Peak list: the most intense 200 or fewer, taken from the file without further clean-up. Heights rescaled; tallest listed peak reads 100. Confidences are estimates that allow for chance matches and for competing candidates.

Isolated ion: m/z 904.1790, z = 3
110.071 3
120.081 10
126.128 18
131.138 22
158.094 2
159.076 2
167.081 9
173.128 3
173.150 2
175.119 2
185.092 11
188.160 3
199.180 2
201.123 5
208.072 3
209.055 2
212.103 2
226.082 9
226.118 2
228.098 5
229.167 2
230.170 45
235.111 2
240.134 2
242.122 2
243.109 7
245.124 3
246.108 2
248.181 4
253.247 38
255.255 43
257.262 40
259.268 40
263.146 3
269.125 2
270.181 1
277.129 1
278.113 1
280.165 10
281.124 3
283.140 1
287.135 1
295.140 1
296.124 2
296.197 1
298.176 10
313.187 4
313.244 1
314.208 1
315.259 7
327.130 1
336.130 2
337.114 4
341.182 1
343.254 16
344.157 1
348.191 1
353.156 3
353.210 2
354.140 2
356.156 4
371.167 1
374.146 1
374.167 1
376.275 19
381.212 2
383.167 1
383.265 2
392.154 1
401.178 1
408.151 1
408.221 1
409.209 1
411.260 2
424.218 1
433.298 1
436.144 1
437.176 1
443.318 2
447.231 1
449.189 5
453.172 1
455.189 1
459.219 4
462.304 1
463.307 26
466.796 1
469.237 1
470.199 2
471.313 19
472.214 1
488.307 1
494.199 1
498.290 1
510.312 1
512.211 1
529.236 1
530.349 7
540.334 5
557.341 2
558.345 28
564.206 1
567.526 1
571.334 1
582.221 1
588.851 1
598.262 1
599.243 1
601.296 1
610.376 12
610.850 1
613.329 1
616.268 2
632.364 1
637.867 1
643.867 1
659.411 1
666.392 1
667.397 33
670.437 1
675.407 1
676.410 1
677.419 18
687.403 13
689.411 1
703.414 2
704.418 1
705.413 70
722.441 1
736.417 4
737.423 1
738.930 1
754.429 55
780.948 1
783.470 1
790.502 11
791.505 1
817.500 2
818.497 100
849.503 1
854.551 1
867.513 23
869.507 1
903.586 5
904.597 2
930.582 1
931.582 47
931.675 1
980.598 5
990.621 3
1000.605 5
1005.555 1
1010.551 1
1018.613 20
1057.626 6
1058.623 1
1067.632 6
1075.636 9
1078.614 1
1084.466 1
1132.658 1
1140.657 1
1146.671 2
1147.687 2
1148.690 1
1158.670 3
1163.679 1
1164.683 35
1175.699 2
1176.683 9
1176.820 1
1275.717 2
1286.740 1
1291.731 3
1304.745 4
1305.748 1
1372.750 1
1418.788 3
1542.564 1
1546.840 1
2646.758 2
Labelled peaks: 376.275 (y1 +K(tmt)); 463.307 (y2 +S); 610.376 (y3 +F); 667.397 (y4 +G); 754.429 (y5 +S); 867.513 (y6 +L); 980.598 (y7 +L); 1067.632 (y8 +S); 1164.683 (y9 +P); 343.254 (b1 +(tmt)-L); 471.313 (b2 +Q); 558.345 (b3 +S); 705.413 (b4 +F); 818.497 (b5 +L); 931.582 (b6 +L); 1018.613 (b7 +S); 1075.636 (b8 +G); 1176.683 (b9 +T); 1304.745 (b10 +Q); 1418.788 (b11 +N); 1546.840 (b12 +Q); 736.417 (y5-H2O); 849.503 (y6-H2O); 1146.671 (y9-H2O); 1275.717 (y10-NH3); 637.867 (y10-H2O 2+); 540.334 (b3-H2O); 687.403 (b4-H2O); 1000.605 (b7-H2O); 1057.626 (b8-H2O); 1158.670 (b9-H2O); 1286.740 (b10-H2O); 315.259 (a1); 443.318 (a2); 530.349 (a3); 677.419 (a4); 790.502 (a5); 903.586 (a6); 990.621 (a7); 1148.690 (a9); 159.076 (internal GT); 167.081 (internal PS-H2O); 173.128 (internal LS-CO); 185.092 (internal PS); 201.123 (internal LS); 226.118 (internal QP); 228.098 (internal SGT-H2O); 243.109 (internal QN); 246.108 (internal SGT); 269.125 (internal GTQ-H2O); 280.165 (internal PSL-H2O); 287.135 (internal GTQ); 296.197 (internal LLS-H2O); 298.176 (internal PSL); 314.208 (internal LLS); 344.157 (internal TQN); 348.191 (internal SFL); 371.167 (internal QNQ); 374.167 (internal SGTQ); 401.178 (internal GTQN); 411.260 (internal PSLL); 472.214 (internal TQNQ); 498.290 (internal PSLLS); 120.081 (imm. F); 230.170 (whole tag); 126.128 (tag reporter); 131.138 (tag reporter); 737.423 (y5-H2O isotope); 791.505 (a5 isotope); 904.597 (a6 isotope); 1058.623 (b8-H2O isotope); 1305.748 (b10 isotope)
Possible identities:
1. (tmt)-LQSFLLSGTQNQPSLLSGFSK(tmt) - 0.99
Mods: a TMT 6/10/11-plex tag on the N-terminus and a TMT 6/10/11-plex tag on K21 | Chemical formula: C117[13C]8H202N28[15N]2O36 | Theoretical neutral mass: 2709.5107 Da | Share of listed intensity explained: 71% | Bond coverage: 20 of 20 | Measured neutral mass: 2709.515 Da | Specificity: one end was not made by the enzyme

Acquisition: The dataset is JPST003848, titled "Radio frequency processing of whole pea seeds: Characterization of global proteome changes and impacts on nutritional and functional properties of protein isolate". The origin of the sample is Lathyrus oleraceus subsp. oleraceus. Recorded for this sample: material: seed protein isolate. Protease: trypsin. Instrument for these spectra: Q Exactive.